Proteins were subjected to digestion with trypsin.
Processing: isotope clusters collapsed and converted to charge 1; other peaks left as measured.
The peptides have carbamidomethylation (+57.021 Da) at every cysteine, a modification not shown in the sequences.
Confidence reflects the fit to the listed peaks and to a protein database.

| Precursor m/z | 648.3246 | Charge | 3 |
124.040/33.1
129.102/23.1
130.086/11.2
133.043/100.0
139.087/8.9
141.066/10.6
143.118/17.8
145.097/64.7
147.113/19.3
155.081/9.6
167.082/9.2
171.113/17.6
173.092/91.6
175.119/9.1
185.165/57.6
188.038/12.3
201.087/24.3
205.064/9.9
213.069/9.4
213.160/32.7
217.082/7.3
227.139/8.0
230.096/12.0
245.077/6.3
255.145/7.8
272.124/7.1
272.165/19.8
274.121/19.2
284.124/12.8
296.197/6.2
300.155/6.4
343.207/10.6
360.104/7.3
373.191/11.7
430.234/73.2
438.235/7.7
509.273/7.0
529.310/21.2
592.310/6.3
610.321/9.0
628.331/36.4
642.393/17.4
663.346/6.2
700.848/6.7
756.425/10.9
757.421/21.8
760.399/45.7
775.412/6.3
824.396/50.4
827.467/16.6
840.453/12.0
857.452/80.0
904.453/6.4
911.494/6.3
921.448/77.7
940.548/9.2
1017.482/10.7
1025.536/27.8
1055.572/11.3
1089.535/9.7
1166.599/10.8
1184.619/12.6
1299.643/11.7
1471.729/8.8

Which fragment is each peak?
y1 +K 147.113, y4 +PGE 430.234, y6 +PT 628.331, y7 +K 756.425, y8 +A 827.467, y9 +L 940.548, y10 +D 1055.572, y11 +E 1184.619, y12 +D 1299.643, y13^2+ +T 700.848, y14 +A 1471.729, b2 +TA 173.092, y1-H2O 129.102, y1-NH3 130.086, y6-H2O 610.321, y11-H2O 1166.599, b2-H2O 155.081, a2 145.097, internal AEA 272.124, internal PGE 284.124, internal VAE 300.155, internal DED 360.104

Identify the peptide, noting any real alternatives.
TAVAEATDEDLAKPTPGEK
Reliability: 99%

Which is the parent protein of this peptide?
Nuclear pore complex protein Nup98-Nup96 (LOC118280944, A0A9R0F2A6, Spodoptera frugiperda), residues 1360 to 1378.

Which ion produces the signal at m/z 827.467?
The peak at m/z 827.467 is the ion y8, which here means the last 8 residues (AKPTPGEK), charge 1+.